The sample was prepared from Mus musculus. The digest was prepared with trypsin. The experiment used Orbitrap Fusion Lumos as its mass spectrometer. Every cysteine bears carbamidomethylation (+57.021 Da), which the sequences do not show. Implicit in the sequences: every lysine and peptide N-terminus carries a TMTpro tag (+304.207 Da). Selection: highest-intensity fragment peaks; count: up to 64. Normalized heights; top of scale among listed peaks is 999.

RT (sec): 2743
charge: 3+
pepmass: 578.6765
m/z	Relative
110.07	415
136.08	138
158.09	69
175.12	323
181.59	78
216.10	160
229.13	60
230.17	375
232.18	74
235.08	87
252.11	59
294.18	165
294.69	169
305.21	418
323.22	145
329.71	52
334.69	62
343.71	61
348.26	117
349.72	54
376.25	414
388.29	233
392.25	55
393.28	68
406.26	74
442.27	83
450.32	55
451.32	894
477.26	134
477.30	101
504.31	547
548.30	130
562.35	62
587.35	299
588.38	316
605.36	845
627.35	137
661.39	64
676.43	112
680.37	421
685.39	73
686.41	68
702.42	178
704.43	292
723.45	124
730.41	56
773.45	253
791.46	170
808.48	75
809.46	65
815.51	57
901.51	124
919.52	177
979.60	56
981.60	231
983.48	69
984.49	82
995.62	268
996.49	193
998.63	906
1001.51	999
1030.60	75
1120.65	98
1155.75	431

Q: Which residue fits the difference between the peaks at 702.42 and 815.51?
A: The two peaks differ by 113.09; this matches leucine or isoleucine (L/I), residue mass 113.08.

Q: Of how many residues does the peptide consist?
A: The peptide has 10 residues.

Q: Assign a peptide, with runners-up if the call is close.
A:
1. AQTVSQINHK, probability 0.99

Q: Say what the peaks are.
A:
110.07 → Imm-H
216.10 → int SQ
252.11 → int NH
294.69 → y2^2+
305.21 → cleaved tag
348.26 → a1
376.25 → b1
451.32 → y1
504.31 → b2
587.35 → b3-H2O
588.38 → y2
605.36 → b3
676.43 → a4
685.39 → y3-NH3
686.41 → b4-H2O
702.42 → y3
704.43 → b4
773.45 → b5-H2O
791.46 → b5
815.51 → y4
901.51 → b6-H2O
919.52 → b6
1030.60 → y6

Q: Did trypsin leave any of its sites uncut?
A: Zero.

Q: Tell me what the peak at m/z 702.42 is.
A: The signal at m/z 702.42 corresponds to y3, namely the last 3 residues (NHK), charge 1+.

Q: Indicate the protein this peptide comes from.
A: Golgi-associated PDZ and coiled-coil motif-containing protein (Gopc, Q8BH60), residues 85 to 94.

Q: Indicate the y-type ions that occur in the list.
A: y1, y2, y3, y4 and y6.